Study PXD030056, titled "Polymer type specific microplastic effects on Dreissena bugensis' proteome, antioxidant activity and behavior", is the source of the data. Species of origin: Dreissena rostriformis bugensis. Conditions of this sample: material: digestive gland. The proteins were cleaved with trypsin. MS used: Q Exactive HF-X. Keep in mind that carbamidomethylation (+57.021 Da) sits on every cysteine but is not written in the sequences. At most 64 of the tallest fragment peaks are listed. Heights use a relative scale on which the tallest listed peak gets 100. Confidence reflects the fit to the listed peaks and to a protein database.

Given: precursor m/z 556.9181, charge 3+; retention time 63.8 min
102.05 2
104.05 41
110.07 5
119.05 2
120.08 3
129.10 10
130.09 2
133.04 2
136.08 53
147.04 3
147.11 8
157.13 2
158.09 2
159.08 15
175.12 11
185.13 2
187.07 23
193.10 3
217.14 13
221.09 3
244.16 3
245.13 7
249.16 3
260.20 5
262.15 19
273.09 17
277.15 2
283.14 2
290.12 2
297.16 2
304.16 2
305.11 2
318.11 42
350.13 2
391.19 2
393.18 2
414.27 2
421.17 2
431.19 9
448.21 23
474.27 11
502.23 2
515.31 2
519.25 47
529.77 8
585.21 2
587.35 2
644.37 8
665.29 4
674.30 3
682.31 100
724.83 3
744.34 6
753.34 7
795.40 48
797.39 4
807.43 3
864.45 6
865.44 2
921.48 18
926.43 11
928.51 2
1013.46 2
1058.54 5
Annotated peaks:
102.05 → Imm-E
110.07 → Imm-H
133.04 → Imm-C(cam)
136.08 → Imm-Y
158.09 → y1-NH3+
175.12 → y1+
193.10 → a2+
221.09 → b2+
304.16 → y2+
474.27 → y4+
529.77 → y10++
587.35 → y5+
644.37 → y6+
674.30 → y12++
724.83 → y13++
744.34 → y14-H2O++
753.34 → y14++
807.43 → y7+
864.45 → y8+
921.48 → y9+
1058.54 → y10+
Best hit: YGTCEHGGYGLGLER
Assignment confidence: very high
Mods: only the fixed ones
Molecular formula: C71H105N21O24S
Calculated mass: 1667.7362 Da
Bond coverage: 12 of 14
Protein match: Asparagine--tRNA ligase, cytoplasmic (DPMN_115453, A0A9D4QSH3)
Location: 517-531
Order not shown by the fragments: C4-E5, G12-L13
Further peaks fit a co-eluting peptide: DAMLYAGESR, 2+, precursor 556.75. Ions: b2+ 187.07, y2+ 262.15, b3+ 318.11, y3+ 391.19, b4+ 431.19, y4+ 448.21, y5+ 519.25, y6+ 682.31, y7+ 795.40, y8+ 926.43